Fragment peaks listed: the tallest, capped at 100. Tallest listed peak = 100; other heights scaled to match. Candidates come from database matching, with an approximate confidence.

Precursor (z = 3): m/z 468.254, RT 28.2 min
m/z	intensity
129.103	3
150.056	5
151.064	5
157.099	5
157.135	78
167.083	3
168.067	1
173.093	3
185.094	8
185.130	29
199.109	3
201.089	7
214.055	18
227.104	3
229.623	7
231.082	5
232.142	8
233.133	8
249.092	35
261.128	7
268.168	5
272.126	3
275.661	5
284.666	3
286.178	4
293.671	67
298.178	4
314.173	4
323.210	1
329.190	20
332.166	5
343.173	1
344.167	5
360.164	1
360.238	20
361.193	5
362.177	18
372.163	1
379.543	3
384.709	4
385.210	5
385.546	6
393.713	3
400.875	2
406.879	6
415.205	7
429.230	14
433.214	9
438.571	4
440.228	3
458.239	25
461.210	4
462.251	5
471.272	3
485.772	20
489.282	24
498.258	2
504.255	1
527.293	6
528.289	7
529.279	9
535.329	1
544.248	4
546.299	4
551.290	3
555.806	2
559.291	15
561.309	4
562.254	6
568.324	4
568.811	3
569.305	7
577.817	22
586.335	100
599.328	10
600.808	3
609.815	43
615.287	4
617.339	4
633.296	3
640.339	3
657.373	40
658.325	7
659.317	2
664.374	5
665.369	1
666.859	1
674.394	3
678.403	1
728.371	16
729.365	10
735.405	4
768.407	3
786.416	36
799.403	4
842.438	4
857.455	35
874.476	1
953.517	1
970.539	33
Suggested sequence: ALTM(+15.99)LAEAPEGRK
Confidence: very strong, 99%
Modified residues: oxidation on M4
Chemical formula: C59H103N17O20S
Matched intensity: 80%
From protein: Radial spoke head 14 homolog (RSPH14, Q9UHP6)
Residues: 295-307
Organism: Homo sapiens
Neutral mass: 1401.740 Da
Assigned peaks:
y3+ +GRK	360.24
y4+ +E	489.28
y5+ +P	586.34
y5++	293.67
y6+ +A	657.37
y6++	329.19
y7+ +E	786.42
y7++	393.71
y8+ +A	857.46
y8++	429.23
y9+ +L	970.54
y9++	485.77
y10++ +M(+15.99)	559.29
y11++ +T	609.82
y11+++	406.88
b2+ +AL	185.13
b3+ +T	286.18
b4+ +M(+15.99)	433.21
b5+ +L	546.30
b6+ +A	617.34
y1-H2O+	129.10
y4-H2O+	471.27
y5-H2O+	568.32
y5-NH3+	569.31
y5-H2O++	284.67
y7-H2O+	768.41
y7-H2O++	384.71
y9-NH3+	953.52
y10-CH4SO++	527.29
y11-CH4SO++	577.82
y11-H2O++	600.81
b3-H2O+	268.17
b4-H2O+	415.21
b5-H2O+	528.29
b6-H2O+	599.33
b7-H2O+	728.37
b8-H2O+	799.40
a2+	157.14
precursor-H2O+++	462.25
AE-CO internal	173.09
PE-CO internal	199.11
AE internal	201.09
PE internal	227.10
TM(+15.99)-H2O internal	231.08
M(+15.99)L-CO internal	233.13
TM(+15.99) internal	249.09
M(+15.99)L internal	261.13
AEA internal	272.13
LAE internal	314.17
M(+15.99)LA internal	332.17
EGR internal	343.17
LTM(+15.99)-H2O internal	344.17
LTM(+15.99) internal	362.18
LAEA internal	385.21
PEGR internal	440.23
M(+15.99)LAE internal	461.21

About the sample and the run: Species sampled: Homo sapiens. Digestion protease: trypsin. Method used for fragmentation: HCD.